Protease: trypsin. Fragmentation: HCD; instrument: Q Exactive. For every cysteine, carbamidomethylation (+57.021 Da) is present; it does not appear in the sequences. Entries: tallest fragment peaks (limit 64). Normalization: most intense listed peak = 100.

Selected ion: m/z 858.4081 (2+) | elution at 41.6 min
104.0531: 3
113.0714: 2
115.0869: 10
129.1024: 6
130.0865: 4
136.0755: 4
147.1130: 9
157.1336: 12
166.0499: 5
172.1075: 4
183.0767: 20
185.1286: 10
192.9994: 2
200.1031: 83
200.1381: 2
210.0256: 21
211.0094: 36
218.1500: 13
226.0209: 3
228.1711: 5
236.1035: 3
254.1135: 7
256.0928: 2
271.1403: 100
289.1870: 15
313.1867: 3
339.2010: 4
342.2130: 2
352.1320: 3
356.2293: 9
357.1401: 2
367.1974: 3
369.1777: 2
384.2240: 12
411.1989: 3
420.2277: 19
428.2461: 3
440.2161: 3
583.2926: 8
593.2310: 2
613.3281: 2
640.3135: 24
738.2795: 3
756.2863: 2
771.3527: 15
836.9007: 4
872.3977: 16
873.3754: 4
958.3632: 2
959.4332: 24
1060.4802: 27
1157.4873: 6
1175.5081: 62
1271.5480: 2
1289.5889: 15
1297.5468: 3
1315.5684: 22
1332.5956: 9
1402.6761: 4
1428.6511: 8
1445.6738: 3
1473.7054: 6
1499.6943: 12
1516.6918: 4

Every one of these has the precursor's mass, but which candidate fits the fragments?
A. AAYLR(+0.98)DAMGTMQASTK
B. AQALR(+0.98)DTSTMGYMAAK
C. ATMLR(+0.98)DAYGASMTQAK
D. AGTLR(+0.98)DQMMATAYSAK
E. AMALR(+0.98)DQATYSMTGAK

B, AQALR(+0.98)DTSTMGYMAAK. Ion types: b and y; matched: 1 for A, 16 for B, 2 for C, 2 for D and 2 for E.

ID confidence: good
Marked peaks:
y1 147.1130
y2 218.1500
y3 289.1870
y4 420.2277
y5 583.2926
y6 640.3135
y7 771.3527
y8 872.3977
y9 959.4332
y10 1060.4802
y11 1175.5081
y12 1332.5956
y13 1445.6738
b2 200.1031
b3 271.1403
b4 384.2240
y1-H2O 129.1024
y1-NH3 130.0865
y2-H2O 200.1381
y11-H2O 1157.4873
y12-NH3 1315.5684
y13-NH3 1428.6511
y14-NH3 1499.6943
b2-NH3 183.0767
b3-NH3 254.1135
b4-NH3 367.1974
a2 172.1075
a4 356.2293
int. AL-CO 157.1336
int. AL 185.1286
int. QAL 313.1867
int. ALR(+0.98) 342.2130
int. MGY 352.1320
imm. M 104.0531
imm. Y 136.0755